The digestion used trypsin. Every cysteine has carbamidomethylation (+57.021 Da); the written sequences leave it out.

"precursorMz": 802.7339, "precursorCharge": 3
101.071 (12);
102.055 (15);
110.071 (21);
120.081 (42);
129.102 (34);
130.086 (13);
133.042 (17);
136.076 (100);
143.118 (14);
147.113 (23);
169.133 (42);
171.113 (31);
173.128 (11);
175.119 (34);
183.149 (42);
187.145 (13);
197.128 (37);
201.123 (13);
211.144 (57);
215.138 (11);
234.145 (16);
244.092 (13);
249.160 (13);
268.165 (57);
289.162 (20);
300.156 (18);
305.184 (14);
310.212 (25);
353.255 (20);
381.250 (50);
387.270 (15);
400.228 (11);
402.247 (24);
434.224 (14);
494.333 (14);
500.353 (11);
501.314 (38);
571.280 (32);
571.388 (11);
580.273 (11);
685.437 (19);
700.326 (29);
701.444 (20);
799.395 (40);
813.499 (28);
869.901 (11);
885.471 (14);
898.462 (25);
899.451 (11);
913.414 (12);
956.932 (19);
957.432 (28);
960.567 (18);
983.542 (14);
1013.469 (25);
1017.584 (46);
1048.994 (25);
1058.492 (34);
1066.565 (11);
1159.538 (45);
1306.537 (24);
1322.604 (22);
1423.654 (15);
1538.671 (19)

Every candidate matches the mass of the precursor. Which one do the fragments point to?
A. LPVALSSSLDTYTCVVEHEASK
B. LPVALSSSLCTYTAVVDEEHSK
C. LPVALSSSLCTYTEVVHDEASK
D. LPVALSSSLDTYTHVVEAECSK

A

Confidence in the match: very strong
Identified fragments: y1 (147.11) | y2 (234.15) | y3 (305.18) | y4 (434.22) | y5 (571.28) | y6 (700.33) | y7 (799.40) | y8 (898.46) | y9 (1058.49) | y10 (1159.54) | y10^2 (580.27) | y11 (1322.60) | y12 (1423.65) | y13 (1538.67) | y15^2 (869.90) | y16^2 (913.41) | y17^2 (956.93) | y18^2 (1013.47) | y19^2 (1048.99) | b2 (211.14) | b3 (310.21) | b4 (381.25) | b5 (494.33) | b10 (983.54) | y1-H2O (129.10) | y1-NH3 (130.09) | a2 (183.15) | a4 (353.26) | internal VA-CO (143.12) | internal PV-CO (169.13) | internal VA (171.11) | internal LS-CO (173.13) | internal PV (197.13) | internal LS (201.12) | internal PVA (268.17) | imm. E (102.06) | imm. H (110.07) | imm. C(cam) (133.04) | imm. Y (136.08) | y17^2+i (957.43)